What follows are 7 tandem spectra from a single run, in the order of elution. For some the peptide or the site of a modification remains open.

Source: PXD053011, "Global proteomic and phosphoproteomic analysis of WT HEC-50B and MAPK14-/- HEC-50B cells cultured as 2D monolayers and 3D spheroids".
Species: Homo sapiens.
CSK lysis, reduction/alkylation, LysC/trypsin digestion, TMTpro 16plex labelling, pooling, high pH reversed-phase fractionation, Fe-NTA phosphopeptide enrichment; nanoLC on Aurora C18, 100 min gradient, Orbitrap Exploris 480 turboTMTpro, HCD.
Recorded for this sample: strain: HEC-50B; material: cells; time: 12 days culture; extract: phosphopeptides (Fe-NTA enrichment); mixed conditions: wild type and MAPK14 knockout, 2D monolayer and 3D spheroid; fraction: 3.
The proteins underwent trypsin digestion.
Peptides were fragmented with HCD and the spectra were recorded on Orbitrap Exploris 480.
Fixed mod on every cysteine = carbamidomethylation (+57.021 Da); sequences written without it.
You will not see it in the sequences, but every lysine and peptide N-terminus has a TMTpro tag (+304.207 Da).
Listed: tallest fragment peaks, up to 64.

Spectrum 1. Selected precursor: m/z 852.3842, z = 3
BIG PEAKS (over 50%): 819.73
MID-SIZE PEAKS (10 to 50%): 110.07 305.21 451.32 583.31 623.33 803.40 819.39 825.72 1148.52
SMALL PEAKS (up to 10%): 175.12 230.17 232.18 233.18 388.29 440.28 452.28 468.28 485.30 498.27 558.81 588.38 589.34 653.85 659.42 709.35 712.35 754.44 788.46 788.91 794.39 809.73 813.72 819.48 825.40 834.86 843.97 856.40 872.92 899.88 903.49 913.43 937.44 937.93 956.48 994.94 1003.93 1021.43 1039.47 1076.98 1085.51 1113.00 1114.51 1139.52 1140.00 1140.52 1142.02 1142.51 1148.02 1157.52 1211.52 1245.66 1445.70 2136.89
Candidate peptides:
* YDEGSGGS(ph)GDEGRDEAHK isolated at M+1	firm
Calculated mass: 2553.1266 Da
Organism: Homo sapiens
What each peak is: y1+ = 451.32 | y2+ = 588.38 | y3+ = 659.42 | y4+ = 788.46 | y5+ = 903.49 | y7++ = 558.81 | y8+ = 1245.66 | y8++ = 623.33 | y10++ = 709.35 | b1+ = 468.28 | b2+ = 583.31 | b3+ = 712.35 | b5+ = 856.40 | y15-H3PO4++ = 872.92 | y16-H3PO4++ = 937.44 | y17-H3PO4++ = 994.94 | b8-H3PO4+ = 1039.47 | b10-H3PO4+ = 1211.52 | b14-H3PO4++ = 834.86 | a1+ = 440.28 | p-H3PO4+++ = 819.39 | immonium H = 110.07 | intact tag = 305.21 | p-H3PO4+++ isotope = 819.73

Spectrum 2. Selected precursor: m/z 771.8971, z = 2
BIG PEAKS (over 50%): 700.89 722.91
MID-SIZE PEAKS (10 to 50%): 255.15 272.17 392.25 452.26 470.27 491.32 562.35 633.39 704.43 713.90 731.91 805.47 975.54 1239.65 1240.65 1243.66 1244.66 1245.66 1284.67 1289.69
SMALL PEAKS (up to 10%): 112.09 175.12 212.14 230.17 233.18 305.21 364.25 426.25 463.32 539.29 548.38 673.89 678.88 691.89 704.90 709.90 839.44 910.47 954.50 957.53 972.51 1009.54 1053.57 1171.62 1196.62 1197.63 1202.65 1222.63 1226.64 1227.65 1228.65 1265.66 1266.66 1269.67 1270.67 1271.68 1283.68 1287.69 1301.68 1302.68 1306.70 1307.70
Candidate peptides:
* SVAAATTS(ph)PTPR	firm
Calculated mass: 1541.7775 Da
Organism: Homo sapiens
What each peak is: y1+ = 175.12 | y2+ = 272.17 | y4+ = 470.27 | b1+ = 392.25 | b2+ = 491.32 | b3+ = 562.35 | b4+ = 633.39 | b5+ = 704.43 | b6+ = 805.47 | y2-NH3+ = 255.15 | y4-H2O+ = 452.26 | y5-H3PO4+ = 539.29 | y10-H3PO4+ = 954.50 | y11-H3PO4+ = 1053.57 | b8-H3PO4+ = 975.54 | a1+ = 364.25 | a2+ = 463.32 | p-H3PO4++ = 722.91 | immonium R-NH3 = 112.09 | intact tag = 305.21

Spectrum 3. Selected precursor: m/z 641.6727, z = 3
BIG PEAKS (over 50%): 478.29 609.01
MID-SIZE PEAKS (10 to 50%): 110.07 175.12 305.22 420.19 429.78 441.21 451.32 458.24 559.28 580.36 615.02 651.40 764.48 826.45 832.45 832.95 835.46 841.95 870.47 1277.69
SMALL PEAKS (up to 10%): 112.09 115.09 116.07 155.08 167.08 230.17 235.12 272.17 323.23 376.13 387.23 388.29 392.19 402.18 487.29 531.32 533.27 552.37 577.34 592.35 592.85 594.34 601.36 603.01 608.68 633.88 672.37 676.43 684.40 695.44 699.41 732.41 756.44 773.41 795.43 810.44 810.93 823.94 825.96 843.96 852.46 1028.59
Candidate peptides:
* SRPAGLS(ph)PTLTPGER	firm
Calculated mass: 1921.9947 Da
Organism: Homo sapiens
What each peak is: y1+ = 175.12 | y4+ = 458.24 | y5+ = 559.28 | y6+ = 672.37 | y7+ = 773.41 | y8+ = 870.47 | b5++ = 387.23 | y4-NH3+ = 441.21 | y8-H2O+ = 852.46 | y13-H3PO4+ = 1277.69 | b2-NH3+ = 531.32 | b4-NH3+ = 699.41 | b5-NH3+ = 756.44 | b7-H3PO4++ = 478.29 | b9-H3PO4++ = 577.34 | b10-H3PO4++ = 633.88 | b11-H3PO4++ = 684.40 | b14-H3PO4++ = 825.96 | p-H3PO4+++ = 609.01 | PG internal = 155.08 | immonium R-NH3 = 112.09 | intact tag = 305.22

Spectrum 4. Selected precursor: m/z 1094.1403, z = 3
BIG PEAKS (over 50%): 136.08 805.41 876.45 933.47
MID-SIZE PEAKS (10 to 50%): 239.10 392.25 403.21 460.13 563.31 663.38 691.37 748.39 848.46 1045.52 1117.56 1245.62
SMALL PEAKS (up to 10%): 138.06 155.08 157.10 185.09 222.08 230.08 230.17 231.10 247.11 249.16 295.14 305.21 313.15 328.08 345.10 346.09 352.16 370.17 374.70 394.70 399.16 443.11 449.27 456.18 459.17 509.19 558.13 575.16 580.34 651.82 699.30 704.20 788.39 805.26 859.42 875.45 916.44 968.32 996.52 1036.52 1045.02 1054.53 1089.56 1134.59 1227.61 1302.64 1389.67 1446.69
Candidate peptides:
* SGNQGGAGPSQGSGGGTGGSVYTEDNDDDLYG	good
Calculated mass: 3279.3997 Da
Organism: Homo sapiens
What each peak is: y2+ = 239.10 | b1+ = 392.25 | b2+ = 449.27 | b3+ = 563.31 | b4+ = 691.37 | b5+ = 748.39 | b6+ = 805.41 | b7+ = 876.45 | b8+ = 933.47 | b10+ = 1117.56 | b11+ = 1245.62 | b12+ = 1302.64 | b13+ = 1389.67 | b14+ = 1446.69 | b6-NH3+ = 788.39 | b7-NH3+ = 859.42 | b8-NH3+ = 916.44 | b11-H2O+ = 1227.61 | a4+ = 663.38 | a7+ = 848.46 | a10+ = 1089.56 | GP internal = 155.08 | PS-CO internal = 157.10 | PS internal = 185.09 | DN internal = 230.08 | TE internal = 231.10 | PSQ-H2O internal = 295.14 | PSQ internal = 313.15 | DND internal = 345.10 | DDD internal = 346.09 | GPSQ internal = 370.17 | DDDL internal = 459.17 | DNDD internal = 460.13 | YTED internal = 509.19 | immonium Y = 136.08 | intact tag = 305.21

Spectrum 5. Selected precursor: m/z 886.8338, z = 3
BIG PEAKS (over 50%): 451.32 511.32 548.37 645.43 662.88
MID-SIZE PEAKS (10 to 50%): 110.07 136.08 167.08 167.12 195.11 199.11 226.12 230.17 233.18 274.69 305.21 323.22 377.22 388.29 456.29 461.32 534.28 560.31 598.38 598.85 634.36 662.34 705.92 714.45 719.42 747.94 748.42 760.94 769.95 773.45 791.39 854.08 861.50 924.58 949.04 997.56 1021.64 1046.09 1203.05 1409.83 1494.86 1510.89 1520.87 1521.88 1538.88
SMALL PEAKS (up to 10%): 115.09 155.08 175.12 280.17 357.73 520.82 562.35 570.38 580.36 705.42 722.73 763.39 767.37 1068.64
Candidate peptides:
* RHPPLYQAGLTPPLS(ph)PPK isolated at M+1	firm
Calculated mass: 2656.4751 Da
Organism: Homo sapiens
What each peak is: y1+ = 451.32 | y2+ = 548.37 | y2++ = 274.69 | y3+ = 645.43 | y7++ = 560.31 | b1+ = 461.32 | b2+ = 598.38 | b6+ = 1068.64 | b7++ = 598.85 | b8++ = 634.36 | b9++ = 662.88 | b10++ = 719.42 | b11+ = 1538.88 | b11++ = 769.95 | y4-H3PO4+ = 714.45 | y4-H3PO4++ = 357.73 | y6-H3PO4+ = 924.58 | y7-H3PO4+ = 1021.64 | y7-H3PO4++ = 511.32 | b2-H2O+ = 580.36 | b11-H2O+ = 1520.87 | b11-H2O++ = 760.94 | a2+ = 570.38 | a11+ = 1510.89 | PP-CO internal = 167.12 | PP internal = 195.11 | TP internal = 199.11 | immonium H = 110.07 | immonium Y = 136.08 | intact tag = 305.21 | b11-H2O+ isotope = 1521.88

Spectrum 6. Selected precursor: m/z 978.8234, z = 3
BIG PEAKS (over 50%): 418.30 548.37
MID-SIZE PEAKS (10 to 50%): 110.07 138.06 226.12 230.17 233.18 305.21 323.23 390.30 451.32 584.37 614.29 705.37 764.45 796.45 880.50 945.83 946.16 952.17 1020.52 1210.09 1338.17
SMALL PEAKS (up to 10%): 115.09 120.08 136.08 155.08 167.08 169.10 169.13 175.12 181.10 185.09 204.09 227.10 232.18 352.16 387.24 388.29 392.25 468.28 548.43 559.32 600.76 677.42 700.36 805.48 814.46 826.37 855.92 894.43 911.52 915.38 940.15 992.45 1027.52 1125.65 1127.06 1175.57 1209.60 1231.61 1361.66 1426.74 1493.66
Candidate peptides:
* LPS(ph)PDVRQDDGEDTLFSEPK isolated at M+1	firm
Calculated mass: 2932.4352 Da
Organism: Homo sapiens
What each peak is: y1+ = 451.32 | y2+ = 548.37 | y3+ = 677.42 | y4+ = 764.45 | y5+ = 911.52 | y7+ = 1125.65 | y10+ = 1426.74 | y15++ = 1020.52 | b1+ = 418.30 | b5+ = 894.43 | y19-H3PO4++ = 1209.60 | b3-H3PO4+ = 584.37 | b5-H3PO4+ = 796.45 | b10-H3PO4++ = 705.37 | b13-H3PO4++ = 855.92 | a1+ = 390.30 | p-H3PO4+++ = 945.83 | EP internal = 227.10 | immonium F = 120.08 | intact tag = 305.21 | p-H3PO4+++ isotope = 946.16

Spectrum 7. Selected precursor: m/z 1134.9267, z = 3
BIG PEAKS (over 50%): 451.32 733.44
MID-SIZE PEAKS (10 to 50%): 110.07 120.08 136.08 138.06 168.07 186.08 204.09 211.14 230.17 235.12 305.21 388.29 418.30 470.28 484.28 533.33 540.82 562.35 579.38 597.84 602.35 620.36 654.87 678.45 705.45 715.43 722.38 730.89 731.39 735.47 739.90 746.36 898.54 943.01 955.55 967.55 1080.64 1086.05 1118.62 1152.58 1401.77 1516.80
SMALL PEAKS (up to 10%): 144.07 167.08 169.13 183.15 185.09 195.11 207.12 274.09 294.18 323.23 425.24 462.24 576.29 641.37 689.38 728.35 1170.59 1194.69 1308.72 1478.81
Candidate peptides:
* IDSIPHLNNS(ph)TPLVDPSVYGYGVQK isolated at M+1	fair
* IDSIPHLNNST(ph)PLVDPSVYGYGVQK isolated at M+1	speculative
Organism: Homo sapiens
What each peak is under the best match: y1+ = 451.32 | y2+ = 579.38 | y3+ = 678.45 | y4+ = 735.47 | y5+ = 898.54 | y6+ = 955.55 | y7+ = 1118.62 | y10+ = 1401.77 | y11+ = 1516.80 | b1+ = 418.30 | b2+ = 533.33 | b3+ = 620.36 | b4+ = 733.44 | b6+ = 967.55 | b6++ = 484.28 | b7+ = 1080.64 | b7++ = 540.82 | b8+ = 1194.69 | b8++ = 597.84 | b9+ = 1308.72 | b9++ = 654.87 | y2-NH3+ = 562.35 | b3-H2O+ = 602.35 | b4-H2O+ = 715.43 | b10-H3PO4++ = 689.38 | b11-H3PO4++ = 739.90 | a4+ = 705.45 | PS-H2O internal = 167.08 | IP-CO internal = 183.15 | PS internal = 185.09 | PH-CO internal = 207.12 | IP internal = 211.14 | PH internal = 235.12 | PLVD internal = 425.24 | PHLN internal = 462.24 | PHLNN internal = 576.29 | immonium H = 110.07 | immonium Y = 136.08 | intact tag = 305.21